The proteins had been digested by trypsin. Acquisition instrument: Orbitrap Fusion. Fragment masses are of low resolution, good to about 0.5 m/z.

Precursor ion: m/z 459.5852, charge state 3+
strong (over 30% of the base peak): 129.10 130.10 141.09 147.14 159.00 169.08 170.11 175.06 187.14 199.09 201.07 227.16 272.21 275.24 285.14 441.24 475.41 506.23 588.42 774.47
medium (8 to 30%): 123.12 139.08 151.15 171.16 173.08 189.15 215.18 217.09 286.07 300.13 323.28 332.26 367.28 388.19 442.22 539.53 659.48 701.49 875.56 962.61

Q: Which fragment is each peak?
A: y1 (147.14) | y2 (275.24) | y4 (475.41) | y5 (588.42) | y6 (659.48) | y7 (774.47) | y8 (875.56) | y9 (962.61) | y10++ (539.53) | b2 (300.13) | y1-H2O (129.10) | a2 (272.21) | y3 or y7++ (388.19) | W immonium (159.00)

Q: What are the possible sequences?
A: IWDSTDALSLKK
Conf.: 99%

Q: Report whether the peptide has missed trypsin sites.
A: Missed cleavage count: 1; located after K11.

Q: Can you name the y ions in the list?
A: y1, y2, y4, y5, y6, y7, y8, y9 and y10.

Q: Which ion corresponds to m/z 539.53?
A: That peak, m/z 539.53, is y10++: the last 10 residues (DSTDALSLKK), charge 2+.

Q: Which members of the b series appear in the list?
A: b2.